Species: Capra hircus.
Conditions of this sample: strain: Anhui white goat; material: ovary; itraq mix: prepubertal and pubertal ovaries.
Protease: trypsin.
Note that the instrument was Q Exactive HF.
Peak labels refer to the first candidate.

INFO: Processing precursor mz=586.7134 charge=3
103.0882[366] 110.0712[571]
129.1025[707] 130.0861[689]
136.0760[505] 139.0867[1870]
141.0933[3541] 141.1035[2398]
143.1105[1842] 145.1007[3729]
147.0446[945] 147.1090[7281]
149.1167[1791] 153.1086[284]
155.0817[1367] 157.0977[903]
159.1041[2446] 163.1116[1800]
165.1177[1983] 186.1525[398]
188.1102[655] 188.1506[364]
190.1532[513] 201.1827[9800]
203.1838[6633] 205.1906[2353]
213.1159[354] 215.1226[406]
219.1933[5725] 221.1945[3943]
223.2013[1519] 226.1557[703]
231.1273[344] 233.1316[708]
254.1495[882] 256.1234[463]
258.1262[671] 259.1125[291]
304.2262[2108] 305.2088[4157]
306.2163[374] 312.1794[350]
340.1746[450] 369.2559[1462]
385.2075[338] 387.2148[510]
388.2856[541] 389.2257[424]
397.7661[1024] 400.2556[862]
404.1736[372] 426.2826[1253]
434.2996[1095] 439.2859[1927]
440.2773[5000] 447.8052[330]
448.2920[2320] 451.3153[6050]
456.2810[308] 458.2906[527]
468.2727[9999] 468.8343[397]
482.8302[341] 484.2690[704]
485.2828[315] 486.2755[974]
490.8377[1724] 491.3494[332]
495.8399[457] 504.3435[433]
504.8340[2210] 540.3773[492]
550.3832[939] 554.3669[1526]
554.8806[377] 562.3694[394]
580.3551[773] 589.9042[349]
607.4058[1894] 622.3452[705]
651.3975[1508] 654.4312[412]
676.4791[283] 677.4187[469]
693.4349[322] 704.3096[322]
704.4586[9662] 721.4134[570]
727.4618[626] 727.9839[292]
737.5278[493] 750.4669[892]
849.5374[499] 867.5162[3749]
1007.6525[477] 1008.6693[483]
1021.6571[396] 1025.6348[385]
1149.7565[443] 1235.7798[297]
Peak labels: 451.32 (y1 +K(+304.21)), 580.36 (y2 +E), 651.40 (y3 +A), 750.47 (y4 +V), 369.26 (b1^2+ +(+304.21)-K(+304.21)), 397.77 (b2^2+ +G), 448.29 (b3^2+ +T), 1008.67 (b4 +I), 504.83 (b4^2+), 554.37 (b5^2+ +V), 434.30 (y1-NH3), 439.29 (b3-H2O^2+), 495.84 (b4-H2O^2+), 305.21 (intact tag)
Likeliest peptide: (+304.21)-K(+304.21)GTIVAEK(+304.21) - highly likely, 90%
Formula: C58[13C]21H140N19[15N]3O21
Theoretical neutral mass: 1757.1179 Da
Mass error: +0.3 ppm
Bond coverage: 7 of 7
Protein's organism: Capra hircus
Measured neutral mass: 1757.118 Da
Order not fixed by the main ion series: none